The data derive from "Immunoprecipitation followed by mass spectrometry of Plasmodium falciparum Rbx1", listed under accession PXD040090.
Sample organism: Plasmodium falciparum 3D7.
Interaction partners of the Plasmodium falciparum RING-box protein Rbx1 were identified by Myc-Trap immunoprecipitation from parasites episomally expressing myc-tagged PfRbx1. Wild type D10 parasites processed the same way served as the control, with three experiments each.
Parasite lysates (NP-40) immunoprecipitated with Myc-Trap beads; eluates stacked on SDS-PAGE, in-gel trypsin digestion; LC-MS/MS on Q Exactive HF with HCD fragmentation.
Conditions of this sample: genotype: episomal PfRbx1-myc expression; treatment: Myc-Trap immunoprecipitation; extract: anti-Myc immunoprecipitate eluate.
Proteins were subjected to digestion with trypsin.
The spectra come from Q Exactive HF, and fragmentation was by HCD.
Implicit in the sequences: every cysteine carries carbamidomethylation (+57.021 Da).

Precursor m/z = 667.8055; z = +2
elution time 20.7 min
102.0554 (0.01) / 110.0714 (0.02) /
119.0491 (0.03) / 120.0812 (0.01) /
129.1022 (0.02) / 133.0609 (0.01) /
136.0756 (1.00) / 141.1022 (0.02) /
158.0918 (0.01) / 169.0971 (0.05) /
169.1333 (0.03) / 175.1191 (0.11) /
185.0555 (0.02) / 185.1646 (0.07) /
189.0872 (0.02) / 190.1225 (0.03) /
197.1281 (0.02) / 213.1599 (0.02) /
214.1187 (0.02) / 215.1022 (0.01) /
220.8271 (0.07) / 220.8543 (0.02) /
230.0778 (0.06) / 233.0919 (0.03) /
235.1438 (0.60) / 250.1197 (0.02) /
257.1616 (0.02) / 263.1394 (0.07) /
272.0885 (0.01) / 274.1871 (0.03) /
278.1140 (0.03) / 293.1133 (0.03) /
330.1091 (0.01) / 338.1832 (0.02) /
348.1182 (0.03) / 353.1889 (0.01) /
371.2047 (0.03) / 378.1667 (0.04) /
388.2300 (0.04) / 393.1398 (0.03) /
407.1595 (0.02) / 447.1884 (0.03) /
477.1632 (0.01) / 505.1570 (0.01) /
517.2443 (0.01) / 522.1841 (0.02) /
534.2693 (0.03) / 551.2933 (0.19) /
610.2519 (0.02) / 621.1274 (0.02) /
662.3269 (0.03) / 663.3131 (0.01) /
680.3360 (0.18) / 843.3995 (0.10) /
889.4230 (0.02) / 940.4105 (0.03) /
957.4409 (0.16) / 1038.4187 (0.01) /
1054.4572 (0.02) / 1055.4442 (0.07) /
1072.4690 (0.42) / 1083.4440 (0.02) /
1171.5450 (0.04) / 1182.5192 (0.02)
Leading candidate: YVDNYEYNVR (secure)
PTMs: none
Calculated mass: 1333.5939 Da
Mass error: +1.9 ppm
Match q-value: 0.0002
Taxon: Plasmodium falciparum
Neutral mass: 1333.596 Da
Residues the ladder does not order: none
What each peak is:
- imm Y, 136.0756
- a2, 235.1438
- y8, 1072.4690
- y4, 551.2933
- y5, 680.3360
- y7, 957.4409
- y1, 175.1191
- y6, 843.3995
- y8-NH3, 1055.4442
- b2, 263.1394
- DN internal, 230.0778
- y3, 388.2300
- y9, 1171.5450
- b3, 378.1667
- NY internal, 278.1140
- y2, 274.1871
- y7-NH3, 940.4105
- YE internal, 293.1133
- DNY internal, 393.1398
- y4-NH3, 534.2693
- y3-NH3, 371.2047
- y5-H2O, 662.3269
- DNYE internal, 522.1841
- y2-NH3, 257.1616
- y8-H2O, 1054.4572
- NY-CO internal, 250.1197
- NV internal, 214.1187
- y1-NH3, 158.0918
- y5-NH3, 663.3131
- VD internal, 215.1022
- imm E, 102.0554